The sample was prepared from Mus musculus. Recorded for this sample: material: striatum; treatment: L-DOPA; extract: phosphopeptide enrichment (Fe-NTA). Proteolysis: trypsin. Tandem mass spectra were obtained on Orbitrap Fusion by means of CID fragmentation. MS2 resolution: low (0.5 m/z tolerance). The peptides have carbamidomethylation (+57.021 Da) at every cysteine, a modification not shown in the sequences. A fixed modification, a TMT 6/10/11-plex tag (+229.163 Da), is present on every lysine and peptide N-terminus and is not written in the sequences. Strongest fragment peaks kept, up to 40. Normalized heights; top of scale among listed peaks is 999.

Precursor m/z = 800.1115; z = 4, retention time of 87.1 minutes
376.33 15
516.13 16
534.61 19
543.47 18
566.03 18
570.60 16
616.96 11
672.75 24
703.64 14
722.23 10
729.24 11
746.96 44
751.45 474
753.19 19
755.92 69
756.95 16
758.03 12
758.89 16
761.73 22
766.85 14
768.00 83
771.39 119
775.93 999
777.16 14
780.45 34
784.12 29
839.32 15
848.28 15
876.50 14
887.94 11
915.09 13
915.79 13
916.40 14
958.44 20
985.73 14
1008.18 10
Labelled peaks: 780.45 b9(2+), 775.93 parent-H3PO4(4+)
Matches:
1) LKFS(+79.97)DEEDGRDS(+79.97)DEEGAEGHK, 0.90
Mods: phosphorylation on S4 and phosphorylation on S12
Calculated mass: 3196.4207 Da
Precursor mass error: -1.2 ppm
Share of listed intensity explained: 45%
Bonds covered: 1 of 20
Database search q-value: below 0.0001
Organism: Mus musculus
Neutral mass: 3196.417 Da
Order not fixed by the main ion series: L1-G9, R10-K21